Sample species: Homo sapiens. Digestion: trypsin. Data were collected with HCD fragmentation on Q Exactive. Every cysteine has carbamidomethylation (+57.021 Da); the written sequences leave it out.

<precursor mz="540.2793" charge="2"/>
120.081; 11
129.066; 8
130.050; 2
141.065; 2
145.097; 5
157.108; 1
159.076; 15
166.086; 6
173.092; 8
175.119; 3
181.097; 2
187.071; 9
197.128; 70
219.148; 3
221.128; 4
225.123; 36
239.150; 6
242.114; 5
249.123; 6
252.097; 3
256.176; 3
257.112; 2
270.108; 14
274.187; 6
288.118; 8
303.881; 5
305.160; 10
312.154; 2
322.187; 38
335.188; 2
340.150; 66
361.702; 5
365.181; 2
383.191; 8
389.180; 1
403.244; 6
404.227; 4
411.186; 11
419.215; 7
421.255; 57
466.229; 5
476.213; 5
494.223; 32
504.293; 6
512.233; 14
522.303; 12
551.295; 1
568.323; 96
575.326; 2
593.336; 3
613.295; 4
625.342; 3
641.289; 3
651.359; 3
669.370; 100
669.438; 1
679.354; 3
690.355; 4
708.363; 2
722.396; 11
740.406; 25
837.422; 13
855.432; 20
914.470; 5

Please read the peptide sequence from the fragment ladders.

The neutral mass calculated from the precursor m/z 540.2793 and charge 2+ is 1078.544 Da.

The y series is read from the C-terminus and starts from water plus a proton (19.018):
y1 166.086: +147.068 = F
y2 322.187: +156.101 = R
y3 421.255: +99.068 = V
y4 568.323: +147.068 = F
y5 669.370: +101.047 = T
y6 740.406: +71.036 = A
y7 855.432: +115.026 = D
Delta mass, final y ion to intact peptide (MH+): 224.12 = a gap, left open

The b ladder begins at 1.007 (a proton) and is read from the N-terminus:
b(n) 225.123: +224.116 = a gap, left open
b(n) 340.150: +115.027 = D
b(n) 411.186: +71.036 = A
b(n) 512.233: +101.047 = T
b(n) 914.470: +402.237 = a gap, left open
Gap between the last b ion and the whole peptide (MH+, less water): 147.07 = F

The steps fix [224.116]DATFVRF, where a mass stands for residues that they leave open.

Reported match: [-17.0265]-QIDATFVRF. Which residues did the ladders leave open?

224.116 = [-17.0265]-QI (calculated 224.116)
Whole peptide: calculated 1078.545 Da, measured 1078.544.

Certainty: secure
Peak annotations:
120.08  immonium F
145.10  AT-CO internal
159.08  DA-CO internal
166.09  y1
173.09  AT internal
187.07  DA internal
197.13  a2
221.13  TF-CO internal
225.12  b2
249.12  TF internal
256.18  VR internal
270.11  DAT-H2O internal
288.12  DAT internal
305.16  y2-NH3
312.15  a3
322.19  y2
335.19  y5++
340.15  b3
361.70  y6-H2O++
383.19  a4
403.24  y3-H2O
404.23  y3-NH3
411.19  b4
419.22  y7-H2O++
421.26  y3
494.22  b5-H2O
504.29  TFVR internal
512.23  b5
551.30  y4-NH3
568.32  y4
641.29  b6-H2O
651.36  y5-H2O
669.37  y5
722.40  y6-H2O
740.41  y6
837.42  y7-H2O
855.43  y7
914.47  b8